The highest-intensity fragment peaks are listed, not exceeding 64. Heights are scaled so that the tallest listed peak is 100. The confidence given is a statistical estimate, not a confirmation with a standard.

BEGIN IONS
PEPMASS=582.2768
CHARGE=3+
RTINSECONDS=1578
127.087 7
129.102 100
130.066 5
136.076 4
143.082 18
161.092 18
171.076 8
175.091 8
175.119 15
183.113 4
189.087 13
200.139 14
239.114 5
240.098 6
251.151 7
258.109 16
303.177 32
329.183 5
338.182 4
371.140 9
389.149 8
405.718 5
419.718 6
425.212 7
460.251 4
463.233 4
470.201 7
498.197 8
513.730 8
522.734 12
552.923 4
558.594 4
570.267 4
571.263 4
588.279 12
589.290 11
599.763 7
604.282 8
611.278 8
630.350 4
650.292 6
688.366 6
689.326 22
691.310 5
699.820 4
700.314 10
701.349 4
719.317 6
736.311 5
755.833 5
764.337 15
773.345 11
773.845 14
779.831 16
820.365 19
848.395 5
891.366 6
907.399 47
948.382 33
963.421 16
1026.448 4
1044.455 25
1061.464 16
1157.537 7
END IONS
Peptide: AKEQMLHSMTYSYR - 99%
Modified residues: none
Theoretical neutral mass: 1743.8073 Da
Matched intensity: 41%
Backbone bonds with an ion: 12 of 13
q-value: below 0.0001
From protein: Large ribosomal subunit protein bL20 (rplT, Q0RFA0)
Order not shown by the fragments: Q4-M5
Labelled peaks:
y7 907.399
y8 1044.455
y5 689.326
y6 820.365
y1 175.119
y12-H2O²⁺ 764.337
y12²⁺ M+1 773.845
b2 200.139
b5 588.279
y8²⁺ 522.734
y12²⁺ 773.345
y11-NH3²⁺ 700.314
int(EQM-H2O) 371.140
int(EQM) 389.149
y8-H2O²⁺ 513.730
y3 425.212
b10 1157.537
b7²⁺ 419.718
b3 329.183
b5-NH3 571.263
b5-H2O 570.267
y11-H2O²⁺ 699.820
b8²⁺ 463.233
b2-NH3 183.113
Y immonium 136.076
y8-H2O 1026.448
y13³⁺ 558.594
y2 338.182

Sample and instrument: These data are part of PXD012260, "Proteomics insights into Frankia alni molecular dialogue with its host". Material from Frankia alni ACN14a was analysed. The sample: strain: ACN14a. Digestion enzyme: trypsin. Instrument for these spectra: Q Exactive.